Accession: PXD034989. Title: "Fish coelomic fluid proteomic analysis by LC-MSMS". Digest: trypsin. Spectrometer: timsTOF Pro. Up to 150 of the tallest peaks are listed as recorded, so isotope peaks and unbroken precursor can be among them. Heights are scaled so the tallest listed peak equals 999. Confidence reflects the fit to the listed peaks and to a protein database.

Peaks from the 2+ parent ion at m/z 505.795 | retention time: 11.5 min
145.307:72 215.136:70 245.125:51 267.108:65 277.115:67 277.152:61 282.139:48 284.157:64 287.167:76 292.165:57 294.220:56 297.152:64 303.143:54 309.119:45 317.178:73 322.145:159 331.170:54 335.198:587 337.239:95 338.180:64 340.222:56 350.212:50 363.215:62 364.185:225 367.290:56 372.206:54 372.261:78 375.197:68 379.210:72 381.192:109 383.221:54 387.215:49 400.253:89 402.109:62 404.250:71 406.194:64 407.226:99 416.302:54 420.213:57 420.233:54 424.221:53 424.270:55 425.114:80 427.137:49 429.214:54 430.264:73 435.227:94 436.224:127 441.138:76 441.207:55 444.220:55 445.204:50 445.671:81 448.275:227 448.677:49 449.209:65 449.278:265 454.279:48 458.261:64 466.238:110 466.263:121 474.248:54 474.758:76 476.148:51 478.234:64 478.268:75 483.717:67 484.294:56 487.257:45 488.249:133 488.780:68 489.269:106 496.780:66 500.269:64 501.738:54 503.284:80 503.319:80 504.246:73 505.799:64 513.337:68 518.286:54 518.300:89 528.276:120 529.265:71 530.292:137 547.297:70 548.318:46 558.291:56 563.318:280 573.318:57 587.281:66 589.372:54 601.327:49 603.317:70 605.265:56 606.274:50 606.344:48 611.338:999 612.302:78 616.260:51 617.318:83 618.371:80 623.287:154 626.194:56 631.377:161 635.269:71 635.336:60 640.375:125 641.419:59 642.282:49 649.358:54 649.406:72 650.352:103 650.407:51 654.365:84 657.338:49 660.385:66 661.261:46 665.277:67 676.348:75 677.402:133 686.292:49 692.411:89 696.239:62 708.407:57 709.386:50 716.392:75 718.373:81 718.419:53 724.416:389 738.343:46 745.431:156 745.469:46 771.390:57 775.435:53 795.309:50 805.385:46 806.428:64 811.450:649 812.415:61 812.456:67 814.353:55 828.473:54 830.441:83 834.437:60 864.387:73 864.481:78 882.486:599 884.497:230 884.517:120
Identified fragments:
y(3) +STK	335.198
y(4) +L	448.275
y(5) +Y	611.338
y(6) +I	724.416
y(7) +S	811.450
y(8) +A	882.486
b(3) +KAS	287.167
b(4) +I	400.253
b(5) +Y	563.318
b(8) +LST	864.481
y(3)-H2O	317.178
y(4)-H2O	430.264
b(4)-NH3	383.221
b(7)-H2O	745.431
b(8)-NH3(2+)	424.221
a(4)	372.261
p-H2O(2+)	496.780
p(2+)	505.799
internal-SIY	364.185
y(7) M+1	812.456
Putative peptide: KASIYLSTK (confidence 99%)
Chemical formula: C46H79N11O14
Calculated mass: 1009.5808 Da
Share of listed intensity explained: 34%
Bonds covered: 7 of 8
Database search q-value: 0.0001
Precursor neutral mass: 1009.575 Da
Order not fixed by the main ion series: S7-T8